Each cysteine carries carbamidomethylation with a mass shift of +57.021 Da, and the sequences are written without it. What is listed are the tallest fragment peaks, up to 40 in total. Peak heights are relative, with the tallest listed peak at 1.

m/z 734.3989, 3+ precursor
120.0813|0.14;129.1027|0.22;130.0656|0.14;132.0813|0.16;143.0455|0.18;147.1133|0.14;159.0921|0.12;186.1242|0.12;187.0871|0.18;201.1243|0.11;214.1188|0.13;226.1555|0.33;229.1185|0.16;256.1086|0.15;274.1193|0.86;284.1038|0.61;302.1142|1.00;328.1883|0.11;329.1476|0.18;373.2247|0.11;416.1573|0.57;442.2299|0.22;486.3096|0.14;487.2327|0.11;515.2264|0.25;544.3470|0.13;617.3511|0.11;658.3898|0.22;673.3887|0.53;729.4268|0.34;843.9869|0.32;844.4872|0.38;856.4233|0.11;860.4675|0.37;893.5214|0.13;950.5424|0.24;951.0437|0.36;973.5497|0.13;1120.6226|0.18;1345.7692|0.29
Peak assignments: imm. F 120.0813 | y1-H2O 129.1027 | y1 147.1133 | imm. W 159.0921 | int(NV-CO) 186.1242 | int(DL-CO) 201.1243 | int(NV) 214.1188 | int(PK) 226.1555 | int(DL) 229.1185 | a2 274.1193 | b2-H2O 284.1038 | b2 302.1142 | int(VDL) 328.1883 | int(NVD) 329.1476 | int(PKF) 373.2247 | b3 416.1573 | int(NVDL) 442.2299 | int(IPKF) 486.3096 | a4 487.2327 | b4 515.2264 | y5 544.3470 | int(PKFLM) 617.3511 | y6 658.3898 | y12++ 673.3887 | y7 729.4268 | y15++ 843.9869 | y15++ 13C 844.4872 | b7 856.4233 | y8 860.4675 | y16++ 893.5214 | y17++ 950.5424 | y17++ 13C 951.0437 | y9 973.5497 | y10 1120.6226 | y12 1345.7692
Call: DWNVDLIPKFLMANGQLVK
Confidence: 99%
Competing matches: none
PTMs: none
Precursor mass error: +1.6 ppm
Intensity explained: 92%
Backbone bonds with an ion: 11 of 18
Observed mass: 2200.175 Da
Order taken from the database: D1-W2, D5-I7, P8-K9, G15-V18

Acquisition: The sample is from Homo sapiens. Protease: trypsin. Note that fragmentation was by HCD.